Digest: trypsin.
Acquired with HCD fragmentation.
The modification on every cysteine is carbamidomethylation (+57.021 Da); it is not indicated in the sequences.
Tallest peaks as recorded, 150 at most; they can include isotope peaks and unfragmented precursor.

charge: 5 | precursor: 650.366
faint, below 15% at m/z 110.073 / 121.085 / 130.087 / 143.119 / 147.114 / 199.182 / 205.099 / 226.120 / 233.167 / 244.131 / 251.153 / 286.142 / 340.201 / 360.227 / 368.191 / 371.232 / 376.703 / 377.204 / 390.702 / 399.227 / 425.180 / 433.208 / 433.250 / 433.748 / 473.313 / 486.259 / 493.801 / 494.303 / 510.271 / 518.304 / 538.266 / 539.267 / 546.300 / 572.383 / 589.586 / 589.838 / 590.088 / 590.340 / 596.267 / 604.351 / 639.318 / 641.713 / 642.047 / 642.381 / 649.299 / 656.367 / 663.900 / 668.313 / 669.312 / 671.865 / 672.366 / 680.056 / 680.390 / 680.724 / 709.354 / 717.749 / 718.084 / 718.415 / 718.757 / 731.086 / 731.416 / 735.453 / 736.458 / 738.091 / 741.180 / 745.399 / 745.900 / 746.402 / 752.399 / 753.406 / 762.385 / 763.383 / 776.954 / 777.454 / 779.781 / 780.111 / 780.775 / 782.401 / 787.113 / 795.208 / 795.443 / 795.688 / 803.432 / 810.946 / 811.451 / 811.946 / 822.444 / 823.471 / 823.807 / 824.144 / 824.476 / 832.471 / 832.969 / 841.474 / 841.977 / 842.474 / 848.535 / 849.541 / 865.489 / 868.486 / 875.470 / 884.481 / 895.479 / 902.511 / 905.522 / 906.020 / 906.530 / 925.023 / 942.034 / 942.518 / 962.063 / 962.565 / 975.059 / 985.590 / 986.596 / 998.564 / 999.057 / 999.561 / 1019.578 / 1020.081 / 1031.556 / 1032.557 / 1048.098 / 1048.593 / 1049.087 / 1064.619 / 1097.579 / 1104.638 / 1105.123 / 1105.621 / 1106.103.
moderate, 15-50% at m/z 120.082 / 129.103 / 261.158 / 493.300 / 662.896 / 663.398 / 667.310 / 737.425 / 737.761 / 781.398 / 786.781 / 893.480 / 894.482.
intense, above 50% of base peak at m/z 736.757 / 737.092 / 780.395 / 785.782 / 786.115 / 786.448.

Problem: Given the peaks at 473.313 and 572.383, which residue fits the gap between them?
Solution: The two peaks differ by 99.070; this matches valine (V), residue mass 99.068.

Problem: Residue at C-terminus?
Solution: K (lysine).

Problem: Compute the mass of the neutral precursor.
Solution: Using (m/z − 1.00728) × 5, the mass is 3246.794 Da.

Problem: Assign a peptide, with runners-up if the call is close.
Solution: {"ASEHLELIFGLDLKEVEPNKHIYVLVNK": "99%"}

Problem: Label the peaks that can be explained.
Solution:
imm(H) 110.073
imm(F) 120.082
imm(F) isotope 121.085
y1-H2O 129.103
y1-NH3 130.087
y1 147.114
internal FG 205.099
y2-NH3 244.131
internal HL 251.153
y2 261.158
internal GLD 286.142
internal PNK 340.201
y3 360.227
internal LKE 371.232
b7^2+ 390.702
internal GLDL 399.227
b4 425.180
internal FGLD 433.208
y4 473.313
internal DLKE 486.259
y8^2+ 493.300
y8^2+ isotope 493.801
y8^2+ 2nd isotope 494.303
a5 510.271
y13^3+ 518.304
b5 538.266
b5 isotope 539.267
y5 572.383
a6 639.318
y16^3+ 641.713
y16^3+ isotope 642.047
y16^3+ 2nd isotope 642.381
y11^2+ 662.896
y11^2+ isotope 663.398
y11^2+ 2nd isotope 663.900
b6 667.310
b6 isotope 668.313
b6 2nd isotope 669.312
y17^3+ 680.056
y17^3+ isotope 680.390
y17^3+ 2nd isotope 680.724
y18^3+ 717.749
y18^3+ isotope 718.084
y18^3+ 2nd isotope 718.415
y6 735.453
y6 isotope 736.458
y19^3+ 736.757
y19^3+ isotope 737.092
y19^3+ 2nd isotope 737.425
y19^3+ 3rd isotope 737.761
a7 752.399
internal PNKHIY 753.406
b7-H2O 762.385
b7-H2O isotope 763.383
y13^2+ 776.954
y13^2+ isotope 777.454
b7 780.395
b7 isotope 781.398
b7 2nd isotope 782.401
y20^3+ 785.782
y20^3+ isotope 786.115
y20^3+ 2nd isotope 786.448
y20^3+ 3rd isotope 786.781
y21^3+ 823.471
y21^3+ isotope 823.807
y21^3+ 2nd isotope 824.144
y21^3+ 3rd isotope 824.476
y14-H2O^2+ 832.471
y14-NH3^2+ 832.969
y14^2+ 841.474
y14^2+ isotope 841.977
y14^2+ 2nd isotope 842.474
y7 848.535
y7 isotope 849.541
a8 865.489
b8-H2O 875.470
b8 893.480
b8 isotope 894.482
b8 2nd isotope 895.479
y15^2+ 905.522
y15^2+ isotope 906.020
y16^2+ 962.063
y16^2+ isotope 962.565
y8 985.590
y8 isotope 986.596
y17^2+ 1019.578
y17^2+ isotope 1020.081
b10 1097.579
y19^2+ 1104.638

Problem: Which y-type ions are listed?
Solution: y1, y2, y3, y4, y5, y6, y7, y8, y11, y13, y14, y15, y16, y17, y18, y19, y20 and y21.

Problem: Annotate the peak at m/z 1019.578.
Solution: The peak at m/z 1019.578 is y17^2+: the last 17 residues (DLKEVEPNKHIYVLVNK), charge 2+.